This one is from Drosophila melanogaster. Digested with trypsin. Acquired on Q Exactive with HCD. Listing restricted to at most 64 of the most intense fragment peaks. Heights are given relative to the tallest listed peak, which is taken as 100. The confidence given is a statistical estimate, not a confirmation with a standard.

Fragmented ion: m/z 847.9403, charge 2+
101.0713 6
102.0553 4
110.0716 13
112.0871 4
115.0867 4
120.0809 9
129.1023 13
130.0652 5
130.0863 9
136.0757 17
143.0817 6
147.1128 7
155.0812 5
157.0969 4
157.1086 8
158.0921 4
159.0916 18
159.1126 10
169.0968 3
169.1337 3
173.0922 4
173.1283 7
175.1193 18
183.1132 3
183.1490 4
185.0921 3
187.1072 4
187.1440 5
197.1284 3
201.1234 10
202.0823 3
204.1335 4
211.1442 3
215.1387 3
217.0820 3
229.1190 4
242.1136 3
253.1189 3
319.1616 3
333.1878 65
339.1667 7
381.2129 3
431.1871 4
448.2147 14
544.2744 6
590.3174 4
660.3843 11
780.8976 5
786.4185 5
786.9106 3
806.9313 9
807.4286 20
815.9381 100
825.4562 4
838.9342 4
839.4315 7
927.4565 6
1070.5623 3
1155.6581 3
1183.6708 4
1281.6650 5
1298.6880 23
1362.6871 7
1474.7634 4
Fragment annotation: 112.09 imm(R-NH3), 136.08 imm(Y), 157.11 y_1-H2O, 158.09 y_1-NH3, 159.09 imm(W), 175.12 y_1, 333.19 y_3, 431.19 y_4-NH3, 448.21 y_4, 544.27 y_5-NH3, 815.94 prec-CH4SO++, 838.93 prec-H2O++, 839.43 prec-NH3++, 1298.69 b_11-CH4SO, 1362.69 b_11, 1474.76 y_13-CH4SO
Peptide matches:
  RPLSAYM(+15.99)LWLN(+0.98)SAR [45%]